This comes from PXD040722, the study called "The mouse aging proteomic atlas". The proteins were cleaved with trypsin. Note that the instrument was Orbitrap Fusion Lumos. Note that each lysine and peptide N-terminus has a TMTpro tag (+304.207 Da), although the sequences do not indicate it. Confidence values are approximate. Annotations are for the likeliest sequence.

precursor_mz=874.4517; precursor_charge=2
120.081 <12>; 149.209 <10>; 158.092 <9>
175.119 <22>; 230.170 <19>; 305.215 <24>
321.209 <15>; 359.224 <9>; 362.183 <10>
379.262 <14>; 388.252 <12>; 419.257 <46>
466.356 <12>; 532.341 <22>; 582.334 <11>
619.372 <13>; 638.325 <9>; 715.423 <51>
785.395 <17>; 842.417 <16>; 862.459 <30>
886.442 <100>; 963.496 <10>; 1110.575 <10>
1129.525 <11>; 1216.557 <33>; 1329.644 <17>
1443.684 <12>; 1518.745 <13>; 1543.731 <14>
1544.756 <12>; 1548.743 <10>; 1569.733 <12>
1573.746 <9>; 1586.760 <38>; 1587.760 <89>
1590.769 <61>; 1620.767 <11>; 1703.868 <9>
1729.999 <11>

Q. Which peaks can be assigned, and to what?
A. 175.119 = y1, 638.325 = y6, 785.395 = y7, 886.442 = y8, 1129.525 = y10, 1216.557 = y11, 1329.644 = y12, 419.257 = b1, 532.341 = b2, 619.372 = b3, 862.459 = b5, 1110.575 = b7, 158.092 = y1-NH3, 362.183 = y3-NH3, 120.081 = Imm-F, 305.215 = intact tag

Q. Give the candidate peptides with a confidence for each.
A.
- NISQDTFGTTFGR (confidence 0.99)

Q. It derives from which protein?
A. Ribosome production factor 2 homolog (Rpf2, Q9JJ80), residues 253 to 265.

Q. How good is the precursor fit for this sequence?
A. A theoretical m/z of 874.4504 puts the error at +1.5 ppm.

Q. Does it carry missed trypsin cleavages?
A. None.